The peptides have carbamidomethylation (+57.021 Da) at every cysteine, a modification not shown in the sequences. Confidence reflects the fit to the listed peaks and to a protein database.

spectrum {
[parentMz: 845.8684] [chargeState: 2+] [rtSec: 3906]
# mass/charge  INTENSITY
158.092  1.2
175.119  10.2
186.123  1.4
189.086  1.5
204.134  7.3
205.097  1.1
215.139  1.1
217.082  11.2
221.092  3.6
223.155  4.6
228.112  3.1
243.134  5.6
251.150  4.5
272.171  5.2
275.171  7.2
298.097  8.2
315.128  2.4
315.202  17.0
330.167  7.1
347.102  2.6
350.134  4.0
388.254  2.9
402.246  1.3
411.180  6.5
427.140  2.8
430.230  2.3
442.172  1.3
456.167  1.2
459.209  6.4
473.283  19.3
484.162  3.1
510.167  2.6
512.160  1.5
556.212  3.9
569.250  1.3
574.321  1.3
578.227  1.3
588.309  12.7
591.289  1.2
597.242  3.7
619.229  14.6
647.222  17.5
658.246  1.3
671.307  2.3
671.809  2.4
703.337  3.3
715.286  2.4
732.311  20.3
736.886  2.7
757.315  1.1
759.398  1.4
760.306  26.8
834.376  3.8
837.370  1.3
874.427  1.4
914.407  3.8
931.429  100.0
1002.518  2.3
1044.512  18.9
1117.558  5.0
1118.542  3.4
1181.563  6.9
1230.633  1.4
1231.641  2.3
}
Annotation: 175.119 [y_1 +R], 402.246 [y_3 +QV], 473.283 [y_4 +A], 588.309 [y_5 +D], 703.337 [y_6 +D], 834.376 [y_7 +M], 931.429 [y_8 +P], 1044.512 [y_9 +L], 1181.563 [y_10 +H], 591.289 [y_10++], 671.307 [y_11++ +C], 221.092 [b_2 +YG], 350.134 [b_3 +E], 510.167 [b_4 +C], 647.222 [b_5 +H], 760.306 [b_6 +L], 158.092 [y_1-NH3], 914.407 [y_8-NH3], 619.229 [a_5], 732.311 [a_6], 223.155 [internal-HL-CO], 251.150 [internal-HL], 298.097 [internal-CH], 315.128 [internal-DAQ], 347.102 [internal-GEC], 411.180 [internal-CHL], 427.140 [internal-ECH], 484.162 [internal-GECH], 658.246 [internal-PMDDAQ], 671.809 [y_11++ M+1]
Matches:
1. YGECHLPMDDAQVR | 99%
Formula: C70H107N21O24S2
Theoretical neutral mass: 1689.7239 Da
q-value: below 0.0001
Protein match: Imidazoleglycerol-phosphate dehydratase (hisB, Q5LU92)
Residues: 91-104
Species: Ruegeria pomeroyi
Order not fixed by the main ion series: Y1-G2, Q12-V13
Probably co-isolated: SELEIDKDNAGELAGK/2 at m/z 844.92, with 204.134 [y_2], 217.082 [b_2], 275.171 [y_3], 330.167 [b_3], 388.254 [y_4], 459.209 [b_4], 574.321 [y_6], 759.398 [y_8], 874.427 [y_9], 1002.518 [y_10], 1230.633 [y_12]

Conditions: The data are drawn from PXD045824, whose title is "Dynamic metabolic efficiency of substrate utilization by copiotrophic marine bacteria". The study covers Alteromonas macleodii and Ruegeria pomeroyi DSS-3. Sample details: strain: DSS-3; material: cells; medium: acetate. The peptides result from digestion with trypsin. Spectra were acquired on Orbitrap Fusion.